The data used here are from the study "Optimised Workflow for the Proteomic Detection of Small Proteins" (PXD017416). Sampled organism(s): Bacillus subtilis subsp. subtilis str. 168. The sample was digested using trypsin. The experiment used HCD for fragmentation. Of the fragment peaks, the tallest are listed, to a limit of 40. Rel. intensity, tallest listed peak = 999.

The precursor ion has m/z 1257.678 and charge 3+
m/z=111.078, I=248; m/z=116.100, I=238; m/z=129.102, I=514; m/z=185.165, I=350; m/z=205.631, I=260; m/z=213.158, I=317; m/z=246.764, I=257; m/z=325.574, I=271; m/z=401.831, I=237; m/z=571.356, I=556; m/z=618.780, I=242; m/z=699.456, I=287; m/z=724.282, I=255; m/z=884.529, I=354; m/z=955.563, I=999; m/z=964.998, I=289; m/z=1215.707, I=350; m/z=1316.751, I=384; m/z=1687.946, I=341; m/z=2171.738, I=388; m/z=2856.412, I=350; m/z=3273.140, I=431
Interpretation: IVINM(+15.99)GVGDAVQNAKAIDSAVEELTFIAGQKPVVTR selected as M+1 [0.60]
Fragment annotation: 185.165 (a2) | 213.158 (b2) | 571.356 (y5) | 699.456 (y6) | 884.529 (y8) | 955.563 (y9) | 1215.707 (y11) | 1316.751 (y12) | 1687.946 (y15)